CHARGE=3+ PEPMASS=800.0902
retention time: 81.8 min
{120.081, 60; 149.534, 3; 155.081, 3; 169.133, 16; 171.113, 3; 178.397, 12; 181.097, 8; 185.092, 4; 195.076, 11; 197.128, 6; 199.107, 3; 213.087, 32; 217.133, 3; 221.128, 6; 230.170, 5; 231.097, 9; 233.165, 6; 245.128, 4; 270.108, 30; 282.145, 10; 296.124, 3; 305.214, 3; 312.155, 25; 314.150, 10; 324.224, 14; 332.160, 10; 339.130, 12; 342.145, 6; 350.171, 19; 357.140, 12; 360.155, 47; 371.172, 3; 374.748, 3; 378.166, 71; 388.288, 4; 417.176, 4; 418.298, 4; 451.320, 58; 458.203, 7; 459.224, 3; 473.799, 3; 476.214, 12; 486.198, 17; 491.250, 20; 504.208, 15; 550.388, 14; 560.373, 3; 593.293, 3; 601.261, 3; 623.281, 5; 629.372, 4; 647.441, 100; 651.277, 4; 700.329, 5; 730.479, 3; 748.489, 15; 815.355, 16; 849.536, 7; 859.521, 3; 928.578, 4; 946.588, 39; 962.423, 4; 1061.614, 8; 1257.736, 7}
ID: (+42.01)-STFIFPGDSFPVDPTTPVK(+304.21) (almost certain)
Modified residues: acetylation on the N-terminus and a TMTpro tag on K19
Bond coverage: 11 of 18
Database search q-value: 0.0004
Source protein: Exosome complex component RRP40 (RRP40, Q08285)
Location: 2-20
Organism: Saccharomyces cerevisiae
Peak labels:
- 451.32: y1
- 550.39: y2
- 647.44: y3
- 324.22: y3^2
- 748.49: y4
- 374.75: y4^2
- 849.54: y5
- 946.59: y6
- 473.80: y6^2
- 1061.61: y7
- 1257.74: y9
- 629.37: y9^2
- 231.10: b2
- 378.17: b3
- 491.25: b4
- 730.48: y4-H2O
- 928.58: y6-H2O
- 213.09: b2-H2O
- 360.16: b3-H2O
- 350.17: a3
- 155.08: int(PG)
- 169.13: int(PV-CO)
- 171.11: int(PT-CO)
- 181.10: int(PT-H2O)
- 197.13: int(PV)
- 199.11: int(PT)
- 217.13: int(FP-CO)
- 245.13: int(FP)
- 270.11: int(PGD)
- 312.16: int(PVD)
- 314.15: int(SFP-H2O)
- 332.16: int(SFP)
- 357.14: int(PGDS)
- 417.18: int(FPGD)
- 459.22: int(FPVD)
- 504.21: int(PGDSF)
- 601.26: int(PGDSFP)
- 120.08: immonium F
- 305.21: cleaved tag

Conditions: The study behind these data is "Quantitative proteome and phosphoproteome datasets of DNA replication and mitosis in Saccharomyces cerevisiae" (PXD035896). The sample derives from Saccharomyces cerevisiae. The study profiles proteome and phosphoproteome changes during S-phase progression and mitotic arrest in budding yeast. Triplicate cultures were synchronized in G1 with alpha factor and released into fresh medium (harvested at 30 and 40 min, early and late S-phase) or into nocodazole (harvested at 90 min, mitotic arrest). Samples were multiplexed with TMT isobaric tags. Cells harvested by centrifugation, rinsed with 20% TCA, digested, TMT-labelled and multiplexed; proteome and phosphopeptide-enriched fractions analysed on Orbitrap Fusion Lumos and Orbitrap Eclipse. The digestion used trypsin. Fragmentation: HCD.